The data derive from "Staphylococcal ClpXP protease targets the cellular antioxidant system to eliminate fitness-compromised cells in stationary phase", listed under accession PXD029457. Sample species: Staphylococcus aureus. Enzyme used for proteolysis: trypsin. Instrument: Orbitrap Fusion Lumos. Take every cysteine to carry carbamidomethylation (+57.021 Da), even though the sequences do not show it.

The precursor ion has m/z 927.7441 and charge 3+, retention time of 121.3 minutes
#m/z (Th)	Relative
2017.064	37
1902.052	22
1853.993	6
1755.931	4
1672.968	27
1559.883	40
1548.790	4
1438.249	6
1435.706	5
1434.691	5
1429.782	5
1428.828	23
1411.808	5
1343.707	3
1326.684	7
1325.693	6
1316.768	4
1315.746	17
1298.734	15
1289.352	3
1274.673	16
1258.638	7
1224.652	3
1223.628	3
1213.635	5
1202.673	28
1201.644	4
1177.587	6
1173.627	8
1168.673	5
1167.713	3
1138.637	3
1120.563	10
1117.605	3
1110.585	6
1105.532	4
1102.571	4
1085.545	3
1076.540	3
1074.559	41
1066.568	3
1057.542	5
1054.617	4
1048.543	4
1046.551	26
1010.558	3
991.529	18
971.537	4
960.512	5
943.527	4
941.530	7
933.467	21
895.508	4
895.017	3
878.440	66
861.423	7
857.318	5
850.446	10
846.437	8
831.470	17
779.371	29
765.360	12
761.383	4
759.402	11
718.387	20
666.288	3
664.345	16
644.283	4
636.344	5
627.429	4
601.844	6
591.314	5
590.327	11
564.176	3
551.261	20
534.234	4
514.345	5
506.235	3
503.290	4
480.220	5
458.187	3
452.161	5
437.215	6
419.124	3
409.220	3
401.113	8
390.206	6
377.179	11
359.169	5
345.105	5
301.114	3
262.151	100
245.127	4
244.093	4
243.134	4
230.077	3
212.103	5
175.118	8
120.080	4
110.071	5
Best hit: EECYQFFDDLCTVNEIQSLSQR
P(correct): 0.95
PTMs: only the fixed ones
Molecular formula: C118H177N31O43S2
Calculated monoisotopic mass: 2780.2058 Da
Precursor mass error: +1.7 ppm
Explained intensity: 17%
Cleavages seen: 13 of 21
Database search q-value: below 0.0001
Neutral mass: 2780.210 Da
Order not shown by the fragments: E1-C3, Y4-F6, F7-L10, S20-Q21
Interpreted peaks:
120.080  Imm-F
175.118  y1
390.206  y3
401.113  b3-H2O
419.124  b3
503.290  y4
564.176  b4-H2O
590.327  y5
718.387  y6
831.470  y7
857.318  b6
960.512  y8
1057.542  y9-NH3
1074.559  y9
1173.627  y10
1274.673  y11
1434.691  y12
1435.706  y12 isotope